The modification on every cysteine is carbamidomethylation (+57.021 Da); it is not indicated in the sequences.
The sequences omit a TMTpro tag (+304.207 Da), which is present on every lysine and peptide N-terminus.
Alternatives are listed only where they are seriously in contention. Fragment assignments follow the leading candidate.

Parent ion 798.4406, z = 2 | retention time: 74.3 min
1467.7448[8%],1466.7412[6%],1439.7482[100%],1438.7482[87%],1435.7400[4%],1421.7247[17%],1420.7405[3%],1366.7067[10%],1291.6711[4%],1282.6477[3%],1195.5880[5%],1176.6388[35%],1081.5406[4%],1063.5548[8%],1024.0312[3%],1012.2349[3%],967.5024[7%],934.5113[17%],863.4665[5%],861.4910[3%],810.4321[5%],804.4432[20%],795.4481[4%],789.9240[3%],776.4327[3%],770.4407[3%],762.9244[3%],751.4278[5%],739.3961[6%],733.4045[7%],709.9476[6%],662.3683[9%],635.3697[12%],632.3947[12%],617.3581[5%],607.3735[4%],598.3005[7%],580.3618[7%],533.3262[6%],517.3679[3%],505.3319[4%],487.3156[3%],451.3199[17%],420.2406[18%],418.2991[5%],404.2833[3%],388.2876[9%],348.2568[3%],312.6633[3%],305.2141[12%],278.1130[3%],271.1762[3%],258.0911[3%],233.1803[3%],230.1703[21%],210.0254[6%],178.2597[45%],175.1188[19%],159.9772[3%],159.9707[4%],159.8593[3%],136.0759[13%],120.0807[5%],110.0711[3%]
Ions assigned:
136.0759 imm Y
175.1188 y1
271.1762 y2-NH3
305.2141 whole tag
420.2406 b1
505.3319 a2
533.3262 b2
662.3683 b3
733.4045 b4
789.9240 p-NH3++
804.4432 b5
863.4665 y7
934.5113 y8
967.5024 b6
1063.5548 y9
1081.5406 b7
1176.6388 y10
1195.5880 b8
Ranked matches:
* DLEAAYNNLLR (secure, 99%)
PTMs: only the fixed ones
Elemental formula: C64[13C]7H115N17[15N]2O22
Theoretical neutral mass: 1594.8640 Da
Error: +1.7 ppm
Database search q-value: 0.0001
Order taken from the database: none

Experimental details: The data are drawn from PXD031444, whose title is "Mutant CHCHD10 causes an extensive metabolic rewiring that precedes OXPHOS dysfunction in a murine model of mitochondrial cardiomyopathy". The sample comes from Mus musculus. Conditions of this sample: material: heart. Digestion enzyme: trypsin. Setup: Orbitrap Fusion Lumos, HCD.